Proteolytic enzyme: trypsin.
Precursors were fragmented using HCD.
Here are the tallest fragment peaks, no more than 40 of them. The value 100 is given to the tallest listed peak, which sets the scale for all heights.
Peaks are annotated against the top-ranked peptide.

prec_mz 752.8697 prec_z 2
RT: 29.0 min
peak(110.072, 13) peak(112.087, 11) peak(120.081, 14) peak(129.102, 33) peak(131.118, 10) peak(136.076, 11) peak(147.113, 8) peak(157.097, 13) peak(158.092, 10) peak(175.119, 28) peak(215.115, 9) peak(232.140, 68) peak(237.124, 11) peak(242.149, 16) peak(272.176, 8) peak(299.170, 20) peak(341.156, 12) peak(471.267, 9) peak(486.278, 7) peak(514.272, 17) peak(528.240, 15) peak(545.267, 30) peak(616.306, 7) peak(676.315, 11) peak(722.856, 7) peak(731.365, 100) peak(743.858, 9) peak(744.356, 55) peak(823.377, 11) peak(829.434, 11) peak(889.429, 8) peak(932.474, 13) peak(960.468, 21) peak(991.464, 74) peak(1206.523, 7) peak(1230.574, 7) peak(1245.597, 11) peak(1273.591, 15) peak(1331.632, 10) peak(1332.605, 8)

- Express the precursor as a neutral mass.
  1503.725 Da, i.e. (m/z − 1.00728) × 2.

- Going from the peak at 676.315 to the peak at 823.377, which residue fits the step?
  Gap: 147.062 | Match: phenylalanine (F) | Residue mass: 147.068

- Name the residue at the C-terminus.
  Arginine, written R.

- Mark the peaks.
  y9 991.464, y2 232.140, p-NH3++ 744.356, a1 129.102, y5 545.267, y1 175.119, b8 960.468, b4 514.272, y5-NH3 528.240, b11 1273.591, imm(F) 120.081, a8 932.474, b1 157.097, imm(R-NH3) 112.087, y7 823.377, y6 676.315, b7 829.434, a11 1245.597, y1-NH3 158.092, p-H2O++ 743.858, y2-NH3 215.115, a4 486.278

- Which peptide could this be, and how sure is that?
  {"[Carbamyl]-LSNRPAFMPSEGR": "99%"}

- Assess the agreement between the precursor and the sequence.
  Using the theoretical m/z of 752.8699, one obtains an error of -0.3 ppm.

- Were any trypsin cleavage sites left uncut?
  It has none.

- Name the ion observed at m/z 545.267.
  m/z 545.267 is y5: the last 5 residues (PSEGR), charge 1+.